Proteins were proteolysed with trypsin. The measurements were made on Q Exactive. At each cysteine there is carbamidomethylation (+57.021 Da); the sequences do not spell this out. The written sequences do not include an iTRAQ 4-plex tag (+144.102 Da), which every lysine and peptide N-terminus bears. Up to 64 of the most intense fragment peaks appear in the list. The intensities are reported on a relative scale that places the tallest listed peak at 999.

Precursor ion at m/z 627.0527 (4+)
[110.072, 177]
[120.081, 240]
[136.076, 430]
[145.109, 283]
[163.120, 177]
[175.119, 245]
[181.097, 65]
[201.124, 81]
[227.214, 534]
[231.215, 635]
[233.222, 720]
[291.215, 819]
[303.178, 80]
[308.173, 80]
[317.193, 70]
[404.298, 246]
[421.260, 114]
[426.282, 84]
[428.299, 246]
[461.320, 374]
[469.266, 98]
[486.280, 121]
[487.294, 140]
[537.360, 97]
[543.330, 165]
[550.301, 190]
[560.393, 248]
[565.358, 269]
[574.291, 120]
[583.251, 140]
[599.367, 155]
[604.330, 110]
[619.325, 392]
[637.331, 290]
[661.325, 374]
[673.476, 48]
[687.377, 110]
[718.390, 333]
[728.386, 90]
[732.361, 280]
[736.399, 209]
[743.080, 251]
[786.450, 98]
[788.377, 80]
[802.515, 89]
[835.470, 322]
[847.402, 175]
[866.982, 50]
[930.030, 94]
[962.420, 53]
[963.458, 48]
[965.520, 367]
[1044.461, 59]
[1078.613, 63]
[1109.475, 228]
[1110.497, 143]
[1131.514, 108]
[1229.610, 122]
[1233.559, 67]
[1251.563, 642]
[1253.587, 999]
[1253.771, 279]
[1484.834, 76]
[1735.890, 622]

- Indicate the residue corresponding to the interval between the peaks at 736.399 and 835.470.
  Measured gap 99.071 versus residue mass 99.068: a match to valine (V).

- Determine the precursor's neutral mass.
  Applying (m/z − 1.00728) × 4 yields 2504.182 Da.

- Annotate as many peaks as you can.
  136.08: immonium Y | 145.11: cleaved tag | 175.12: y1 | 308.17: b1 | 317.19: y3 | 421.26: b2 | 550.30: b3 | 574.29: y5 | 619.33: b4-H2O | 637.33: b4 | 661.33: y6 | 718.39: b5-H2O | 732.36: y7 | 736.40: b5 | 835.47: b6

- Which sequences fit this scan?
  YLESVVYQALSDNM(ox)ASEQAAR (prob. 90%)

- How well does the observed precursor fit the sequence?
  The calculated m/z comes out at 627.0567, for an error of -6.3 ppm.